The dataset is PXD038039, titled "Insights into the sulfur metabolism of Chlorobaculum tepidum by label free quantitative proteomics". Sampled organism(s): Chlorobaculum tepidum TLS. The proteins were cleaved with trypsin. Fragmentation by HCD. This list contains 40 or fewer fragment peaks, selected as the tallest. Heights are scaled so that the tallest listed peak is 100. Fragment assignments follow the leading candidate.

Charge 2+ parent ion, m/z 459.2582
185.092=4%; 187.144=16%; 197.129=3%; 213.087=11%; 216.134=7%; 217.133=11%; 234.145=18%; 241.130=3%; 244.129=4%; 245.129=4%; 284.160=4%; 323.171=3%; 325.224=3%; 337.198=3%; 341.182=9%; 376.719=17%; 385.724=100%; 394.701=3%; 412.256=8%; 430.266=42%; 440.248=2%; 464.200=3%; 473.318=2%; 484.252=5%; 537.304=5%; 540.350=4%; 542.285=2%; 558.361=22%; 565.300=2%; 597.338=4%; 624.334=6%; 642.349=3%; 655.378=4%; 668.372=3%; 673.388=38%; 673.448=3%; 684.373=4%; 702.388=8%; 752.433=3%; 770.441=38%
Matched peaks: 234.145 is y2 | 430.266 is y4 | 558.361 is y5 | 673.388 is y6 | 337.198 is y6++ | 770.441 is y7 | 385.724 is y7++ | 245.129 is b2 | 684.373 is b6 | 216.134 is y2-H2O | 412.256 is y4-H2O | 540.350 is y5-H2O | 655.378 is y6-H2O | 752.433 is y7-H2O | 376.719 is y7-H2O++ | 217.133 is a2 | 185.092 is internal PD-CO | 197.129 is internal PV | 213.087 is internal PD | 244.129 is internal DK | 284.160 is internal PVS | 325.224 is internal KPV | 341.182 is internal PDK | 440.248 is internal DKPV | 537.304 is internal PDKPV | 624.334 is internal PDKPVS
Call: FPDKPVSK - 99%
Precursor error: +0.0 ppm; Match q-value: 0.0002; From protein: Large ribosomal subunit protein uL16 (rplP, Q8KAH9); Taxon: Chlorobaculum tepidum; Neutral mass: 916.502 Da; Termini: one end was not made by the enzyme; Order not shown by the fragments: P5-V6, S7-K8